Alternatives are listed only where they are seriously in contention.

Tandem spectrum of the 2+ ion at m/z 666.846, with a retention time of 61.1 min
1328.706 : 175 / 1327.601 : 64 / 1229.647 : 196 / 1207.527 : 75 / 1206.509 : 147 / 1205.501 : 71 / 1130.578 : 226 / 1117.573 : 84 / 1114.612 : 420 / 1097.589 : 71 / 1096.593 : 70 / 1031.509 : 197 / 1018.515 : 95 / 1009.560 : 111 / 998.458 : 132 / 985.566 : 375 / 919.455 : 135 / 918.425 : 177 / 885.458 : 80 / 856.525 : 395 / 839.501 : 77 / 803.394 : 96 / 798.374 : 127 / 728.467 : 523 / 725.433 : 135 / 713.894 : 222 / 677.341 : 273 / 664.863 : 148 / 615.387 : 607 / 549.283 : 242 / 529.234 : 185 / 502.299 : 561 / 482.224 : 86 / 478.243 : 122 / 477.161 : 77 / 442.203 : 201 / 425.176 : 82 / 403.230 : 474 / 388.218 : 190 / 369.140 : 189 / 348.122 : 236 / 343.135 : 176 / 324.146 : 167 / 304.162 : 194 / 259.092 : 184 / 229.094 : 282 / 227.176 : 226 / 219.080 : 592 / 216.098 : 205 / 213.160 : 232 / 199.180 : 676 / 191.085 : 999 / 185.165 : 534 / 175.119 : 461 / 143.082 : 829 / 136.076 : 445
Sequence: SMEEQLLVVER
Reliability: 99%
Molecular formula: C56H97N15O20S
Calculated mass: 1331.6755 Da
Bond coverage: 9 of 10
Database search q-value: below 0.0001
Precursor neutral mass: 1331.677 Da
Peak annotations: y1 at 175.119; internal-LV-CO at 185.165; a2 at 191.085; internal-LL-CO at 199.180; internal-LV at 213.160; b2 at 219.080; internal-LL at 227.176; internal-EE at 259.092; y2 at 304.162; b3 at 348.122; y3 at 403.230; b4 at 477.161; y4 at 502.299; y5 at 615.387; y6 at 728.467; y7-NH3 at 839.501; y7 at 856.525; y8 at 985.566; y9-H2O at 1096.593; y9-NH3 at 1097.589; y9 at 1114.612

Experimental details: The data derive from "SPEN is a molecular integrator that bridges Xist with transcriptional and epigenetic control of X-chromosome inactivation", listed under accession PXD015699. In terms of species, the sample is from Mus musculus. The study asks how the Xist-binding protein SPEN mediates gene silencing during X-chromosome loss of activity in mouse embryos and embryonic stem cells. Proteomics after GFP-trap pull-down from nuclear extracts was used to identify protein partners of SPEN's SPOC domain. Experimental condition: material: nuclear extract; extract: GFP-trap immunoprecipitate. The proteins were cleaved with trypsin. Fragmentation: HCD; instrument: Q Exactive HF-X.